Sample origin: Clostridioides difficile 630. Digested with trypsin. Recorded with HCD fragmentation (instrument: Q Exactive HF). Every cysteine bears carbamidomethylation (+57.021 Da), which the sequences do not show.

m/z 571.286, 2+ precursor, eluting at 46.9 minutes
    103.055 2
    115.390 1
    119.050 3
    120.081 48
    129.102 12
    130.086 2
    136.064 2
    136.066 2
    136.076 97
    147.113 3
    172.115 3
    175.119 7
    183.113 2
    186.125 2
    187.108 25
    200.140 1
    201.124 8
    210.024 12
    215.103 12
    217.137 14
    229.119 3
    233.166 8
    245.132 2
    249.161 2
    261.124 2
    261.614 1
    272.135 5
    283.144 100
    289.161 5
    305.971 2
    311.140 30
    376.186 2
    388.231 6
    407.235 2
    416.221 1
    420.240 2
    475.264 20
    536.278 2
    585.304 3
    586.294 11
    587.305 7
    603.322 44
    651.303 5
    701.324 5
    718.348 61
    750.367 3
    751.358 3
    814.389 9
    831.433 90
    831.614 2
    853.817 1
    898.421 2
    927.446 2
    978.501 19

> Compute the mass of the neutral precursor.
1140.557 Da, calculated as (m/z − 1.00728) × 2.

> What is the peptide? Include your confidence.
YFLDQSVNR
Reliability: 99%
Close rivals: n/a

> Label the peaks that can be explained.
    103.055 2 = ?
    115.390 1 = ?
    119.050 3 = ?
    120.081 48 = F immonium
    129.102 12 = ?
    130.086 2 = ?
    136.064 2 = ?
    136.066 2 = ?
    136.076 97 = Y immonium
    147.113 3 = ?
    172.115 3 = ?
    175.119 7 = y1+
    183.113 2 = ?
    186.125 2 = ?
    187.108 25 = int. SV
    200.140 1 = ?
    201.124 8 = int. LD-CO
    210.024 12 = ?
    215.103 12 = ?
    217.137 14 = ?
    229.119 3 = int. LD
    233.166 8 = ?
    245.132 2 = ?
    249.161 2 = ?
    261.124 2 = ?
    261.614 1 = ?
    272.135 5 = y2-NH3+
    283.144 100 = a2+
    289.161 5 = y2+
    305.971 2 = ?
    311.140 30 = b2+
    376.186 2 = int. FLD
    388.231 6 = y3+
    407.235 2 = ?
    416.221 1 = y7++
    420.240 2 = ?
    475.264 20 = y4+
    536.278 2 = ?
    585.304 3 = ?
    586.294 11 = y5-NH3+
    587.305 7 = ?
    603.322 44 = y5+
    651.303 5 = ?
    701.324 5 = y6-NH3+
    718.348 61 = y6+
    750.367 3 = ?
    751.358 3 = ?
    814.389 9 = ?
    831.433 90 = y7+
    831.614 2 = ?
    853.817 1 = ?
    898.421 2 = ?
    927.446 2 = ?
    978.501 19 = y8+

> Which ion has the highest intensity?
What appears at m/z 283.144 is a2+, namely the first 2 residues (YF), charge 1+, minus CO.